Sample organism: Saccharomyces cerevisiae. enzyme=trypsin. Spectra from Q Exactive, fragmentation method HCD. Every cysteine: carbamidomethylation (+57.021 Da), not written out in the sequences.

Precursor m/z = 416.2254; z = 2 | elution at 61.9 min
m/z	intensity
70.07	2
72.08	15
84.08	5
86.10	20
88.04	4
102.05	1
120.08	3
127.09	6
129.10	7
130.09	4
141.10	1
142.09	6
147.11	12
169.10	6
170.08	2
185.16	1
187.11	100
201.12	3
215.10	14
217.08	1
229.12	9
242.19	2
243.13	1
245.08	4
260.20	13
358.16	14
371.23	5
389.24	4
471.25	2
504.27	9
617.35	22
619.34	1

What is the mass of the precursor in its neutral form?
830.436 Da, obtained as 2 × (m/z − 1.00728).

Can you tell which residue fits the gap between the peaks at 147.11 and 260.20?
The difference is 113.09, which corresponds to leucine or isoleucine (L/I), residue mass 113.08.

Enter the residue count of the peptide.
It has 7 residues.

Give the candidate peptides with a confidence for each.
#1 DVLDELK, high

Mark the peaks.
187.11 → a2
617.35 → y5
86.10 → imm(L/I)
72.08 → imm(V)
358.16 → LDE internal
215.10 → b2
260.20 → y2
147.11 → y1
504.27 → y4
229.12 → LD internal
129.10 → y1-H2O
84.08 → imm(K-NH3)
371.23 → y3-H2O
130.09 → y1-NH3
245.08 → DE internal
389.24 → y3
88.04 → a1
201.12 → LD-CO internal
471.25 → LDEL internal
242.19 → y2-H2O
102.05 → imm(E)
217.08 → DE-CO internal
243.13 → EL internal

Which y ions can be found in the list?
y1, y2, y3, y4 and y5.

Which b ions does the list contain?
b2.